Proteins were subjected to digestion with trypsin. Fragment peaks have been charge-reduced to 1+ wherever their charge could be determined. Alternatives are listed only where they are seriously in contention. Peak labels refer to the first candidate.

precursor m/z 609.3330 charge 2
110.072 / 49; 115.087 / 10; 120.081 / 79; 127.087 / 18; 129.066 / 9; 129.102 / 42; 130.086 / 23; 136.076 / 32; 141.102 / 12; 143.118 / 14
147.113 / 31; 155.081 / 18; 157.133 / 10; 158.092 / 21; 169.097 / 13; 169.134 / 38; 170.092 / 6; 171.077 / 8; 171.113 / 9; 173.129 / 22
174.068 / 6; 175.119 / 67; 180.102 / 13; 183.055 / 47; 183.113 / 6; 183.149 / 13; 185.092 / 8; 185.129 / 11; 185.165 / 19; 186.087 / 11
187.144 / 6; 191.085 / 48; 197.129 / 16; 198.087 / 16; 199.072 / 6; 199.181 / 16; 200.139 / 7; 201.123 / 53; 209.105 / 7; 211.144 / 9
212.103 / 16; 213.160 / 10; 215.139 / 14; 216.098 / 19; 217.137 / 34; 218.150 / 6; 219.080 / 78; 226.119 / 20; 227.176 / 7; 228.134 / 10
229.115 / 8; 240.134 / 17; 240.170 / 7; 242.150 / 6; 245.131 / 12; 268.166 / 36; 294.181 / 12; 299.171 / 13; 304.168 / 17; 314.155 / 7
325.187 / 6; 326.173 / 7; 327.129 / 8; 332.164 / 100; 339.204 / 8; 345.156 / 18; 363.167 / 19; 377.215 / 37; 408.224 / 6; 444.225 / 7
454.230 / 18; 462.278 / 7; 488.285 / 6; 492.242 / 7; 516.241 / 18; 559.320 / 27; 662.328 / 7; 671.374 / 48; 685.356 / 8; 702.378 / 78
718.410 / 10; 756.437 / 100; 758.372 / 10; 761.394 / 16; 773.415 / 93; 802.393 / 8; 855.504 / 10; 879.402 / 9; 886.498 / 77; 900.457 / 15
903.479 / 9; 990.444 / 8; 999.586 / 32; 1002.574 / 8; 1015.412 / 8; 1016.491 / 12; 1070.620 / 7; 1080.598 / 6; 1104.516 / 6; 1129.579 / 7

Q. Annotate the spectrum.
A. y1 (175.119), y3 (377.215), y4 (492.242), y6 (702.378), y7 (773.415), y8 (886.498), y9 (999.586), y10 (1070.620), b2 (219.080), b3 (332.164), y1-NH3 (158.092), y6-NH3 (685.356), b2-CH4SO (155.081), b3-CH4SO (268.166), b3-H2O (314.155), a2 (191.085), a3 (304.168), internal-PLD (326.173)

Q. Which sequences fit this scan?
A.
  M[Oxidation]ALIAPLDTTR 0.99

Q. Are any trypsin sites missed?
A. The peptide contains none.

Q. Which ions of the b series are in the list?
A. b2 and b3.

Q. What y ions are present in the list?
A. y1, y3, y4, y6, y7, y8, y9 and y10.

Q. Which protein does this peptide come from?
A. Integrator complex subunit 2 (LOC118272984, A0A9R0D9S4, Spodoptera frugiperda), residues 43 to 53; the same sequence is also encoded elsewhere (other genes: 2).